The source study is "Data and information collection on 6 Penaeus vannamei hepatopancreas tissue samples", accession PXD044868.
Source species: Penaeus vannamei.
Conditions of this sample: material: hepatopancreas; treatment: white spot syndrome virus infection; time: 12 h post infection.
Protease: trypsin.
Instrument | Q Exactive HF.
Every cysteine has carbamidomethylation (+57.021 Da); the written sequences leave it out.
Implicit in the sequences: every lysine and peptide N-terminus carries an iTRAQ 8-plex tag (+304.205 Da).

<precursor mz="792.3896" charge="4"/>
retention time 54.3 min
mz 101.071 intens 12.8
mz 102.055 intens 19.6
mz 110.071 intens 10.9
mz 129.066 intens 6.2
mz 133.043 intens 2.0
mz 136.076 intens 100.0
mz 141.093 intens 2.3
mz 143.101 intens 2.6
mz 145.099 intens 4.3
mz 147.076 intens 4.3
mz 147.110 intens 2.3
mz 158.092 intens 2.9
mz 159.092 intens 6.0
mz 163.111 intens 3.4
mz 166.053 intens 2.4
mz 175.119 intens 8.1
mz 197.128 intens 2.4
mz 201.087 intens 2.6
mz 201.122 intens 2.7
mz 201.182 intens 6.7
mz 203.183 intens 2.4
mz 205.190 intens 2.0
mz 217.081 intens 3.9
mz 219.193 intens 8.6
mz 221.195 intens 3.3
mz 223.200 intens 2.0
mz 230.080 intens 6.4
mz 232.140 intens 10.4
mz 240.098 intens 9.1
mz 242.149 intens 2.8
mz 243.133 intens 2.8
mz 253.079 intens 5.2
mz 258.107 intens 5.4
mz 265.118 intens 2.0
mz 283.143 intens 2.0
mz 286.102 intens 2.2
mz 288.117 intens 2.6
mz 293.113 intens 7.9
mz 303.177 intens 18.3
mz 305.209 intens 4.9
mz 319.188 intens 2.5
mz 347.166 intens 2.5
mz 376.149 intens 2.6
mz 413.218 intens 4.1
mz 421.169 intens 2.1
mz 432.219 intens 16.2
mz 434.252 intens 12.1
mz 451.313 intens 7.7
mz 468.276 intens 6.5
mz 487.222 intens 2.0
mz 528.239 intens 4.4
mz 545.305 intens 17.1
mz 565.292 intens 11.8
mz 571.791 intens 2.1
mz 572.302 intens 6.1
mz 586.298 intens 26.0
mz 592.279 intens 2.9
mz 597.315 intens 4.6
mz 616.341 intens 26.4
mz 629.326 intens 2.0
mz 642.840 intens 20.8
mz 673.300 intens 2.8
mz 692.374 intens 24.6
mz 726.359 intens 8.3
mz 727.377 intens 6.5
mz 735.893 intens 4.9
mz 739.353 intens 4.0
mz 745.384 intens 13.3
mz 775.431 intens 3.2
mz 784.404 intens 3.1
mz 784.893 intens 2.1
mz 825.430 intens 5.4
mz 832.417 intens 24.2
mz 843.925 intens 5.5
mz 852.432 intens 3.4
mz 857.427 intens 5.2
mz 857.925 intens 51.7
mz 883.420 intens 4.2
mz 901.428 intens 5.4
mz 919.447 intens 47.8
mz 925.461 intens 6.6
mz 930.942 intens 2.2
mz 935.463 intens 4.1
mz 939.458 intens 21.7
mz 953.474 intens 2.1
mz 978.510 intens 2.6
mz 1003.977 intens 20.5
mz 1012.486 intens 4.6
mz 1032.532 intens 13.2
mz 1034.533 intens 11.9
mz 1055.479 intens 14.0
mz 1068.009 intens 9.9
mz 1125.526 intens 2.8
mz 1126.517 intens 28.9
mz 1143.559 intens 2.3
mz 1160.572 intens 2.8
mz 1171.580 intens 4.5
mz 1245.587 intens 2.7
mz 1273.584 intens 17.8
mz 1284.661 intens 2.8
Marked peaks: y1 at 175.119 | y2 at 232.140 | y3 at 303.177 | y4 at 432.219 | y5 at 545.305 | y6 at 616.341 | y7 at 745.384 | y8 at 832.417 | y9 at 919.447 | y10 at 1032.532 | b1 at 434.252 | b2 at 565.292 | b4 at 775.431 | b5 at 935.463 | b6 at 1034.533 | b7 at 1171.580 | b7(2+) at 586.298 | b8(2+) at 642.840 | b9(2+) at 692.374 | b10(2+) at 735.893 | b12(2+) at 857.925 | b13(2+) at 939.458 | b14(2+) at 1003.977 | b15(2+) at 1068.009 | y1-NH3 at 158.092 | y7-H2O at 727.377 | y9-H2O at 901.428 | y11-NH3 at 1143.559 | y11-H2O(2+) at 571.791 | b11-H2O(2+) at 784.404 | int(AG) at 129.066 | int(EA) at 201.087 | int(LS) at 201.122 | int(SE) at 217.081 | int(EQ-H2O) at 240.098 | int(QL) at 242.149 | int(LE) at 243.133 | int(EQ) at 258.107 | int(EY-CO) at 265.118 | int(SEA) at 288.117 | int(EY) at 293.113 | int(YEQ) at 421.169 | imm Q at 101.071 | imm E at 102.055 | imm H at 110.071 | imm C(cam) at 133.043 | imm Y at 136.076
Suggested sequence: EMPLCVHLVSDEYEQLSSEALEAGR (very high)
Elemental formula: C128[13C]7H216N35[15N]O47S2
Calculated monoisotopic mass: 3165.5265 Da
Precursor mass error: +0.9 ppm
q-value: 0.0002